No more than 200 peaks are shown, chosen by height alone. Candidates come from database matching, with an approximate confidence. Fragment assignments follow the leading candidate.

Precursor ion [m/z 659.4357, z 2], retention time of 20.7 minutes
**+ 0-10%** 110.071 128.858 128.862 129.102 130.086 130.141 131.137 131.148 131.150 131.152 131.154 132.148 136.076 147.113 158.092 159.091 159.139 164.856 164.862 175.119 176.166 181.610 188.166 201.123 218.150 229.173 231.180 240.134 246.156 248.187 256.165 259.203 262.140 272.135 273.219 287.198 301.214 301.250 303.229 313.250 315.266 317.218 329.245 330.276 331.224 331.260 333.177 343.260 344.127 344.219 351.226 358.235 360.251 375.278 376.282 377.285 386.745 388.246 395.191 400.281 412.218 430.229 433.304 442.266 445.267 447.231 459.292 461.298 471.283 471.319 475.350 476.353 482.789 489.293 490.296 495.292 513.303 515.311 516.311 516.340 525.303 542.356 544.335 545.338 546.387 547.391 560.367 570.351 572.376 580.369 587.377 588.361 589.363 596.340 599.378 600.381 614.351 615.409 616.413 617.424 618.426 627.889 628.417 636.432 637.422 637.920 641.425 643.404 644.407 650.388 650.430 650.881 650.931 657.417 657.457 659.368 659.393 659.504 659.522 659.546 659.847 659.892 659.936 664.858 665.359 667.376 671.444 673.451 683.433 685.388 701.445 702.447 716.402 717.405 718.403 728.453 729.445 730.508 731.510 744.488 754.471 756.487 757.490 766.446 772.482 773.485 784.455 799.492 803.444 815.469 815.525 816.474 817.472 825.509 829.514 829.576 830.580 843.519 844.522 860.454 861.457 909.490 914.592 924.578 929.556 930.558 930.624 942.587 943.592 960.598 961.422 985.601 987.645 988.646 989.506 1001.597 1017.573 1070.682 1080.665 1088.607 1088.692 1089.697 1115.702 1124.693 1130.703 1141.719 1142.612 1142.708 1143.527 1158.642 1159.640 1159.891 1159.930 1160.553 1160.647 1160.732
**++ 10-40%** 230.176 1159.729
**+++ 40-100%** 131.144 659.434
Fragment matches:
y1 376.28
y2 475.35
y3 546.39
y4 617.42
y5 730.51
y6 829.58
y7 930.62
y8 987.65
b1 331.22
b2 388.25
b3 489.29
b4 588.36
b5 701.45
b6 772.48
b7 843.52
b8 942.59
b3-H2O 471.28
b4-H2O 570.35
b5-H2O 683.43
b6-H2O 754.47
b7-H2O 825.51
b8-H2O 924.58
a1 303.23
a2 360.25
a3 461.30
a4 560.37
a5 673.45
a6 744.49
a7 815.53
a8 914.59
parent-H2O++ 650.43
parent++ 659.43
internal-TV 201.12
internal-LAA 256.17
reporter 130.14
reporter 131.14
reporter 131.14
reporter 131.15
reporter 131.15
reporter 131.15
y1 13C 377.29
y2 13C 476.35
b3 13C 490.30
y3 13C 547.39
b4 13C 589.36
y4 13C 618.43
parent-H2O++ 13C 650.93
b5 13C 702.45
y5 13C 731.51
b6 13C 773.49
y6 13C 830.58
b7 13C 844.52
b8 13C 943.59
y8 13C 988.65
Best match: (tmt)-TGTVLAAVK(tmt) (prob. 0.99)
Modified residues: a TMT 6/10/11-plex tag on the N-terminus and a TMT 6/10/11-plex tag on K9
Monoisotopic mass: 1316.8433 Da
Mass error: +10.2 ppm
Cleavages seen: 8 of 8
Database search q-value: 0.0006
Source protein: tRNA-modifying protein YgfZ (ygfZ, Q8XD41)
Protein positions: 276-284
Residues whose order the peaks leave open: none

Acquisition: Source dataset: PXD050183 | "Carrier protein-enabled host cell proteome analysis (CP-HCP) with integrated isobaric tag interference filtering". In terms of species, the sample is from Escherichia coli. Sample conditions: strain: DH5-alpha; material: cell lysate digest; medium: LB broth. The protein sample was treated with trypsin for digestion. Data were collected with HCD fragmentation on Orbitrap Fusion.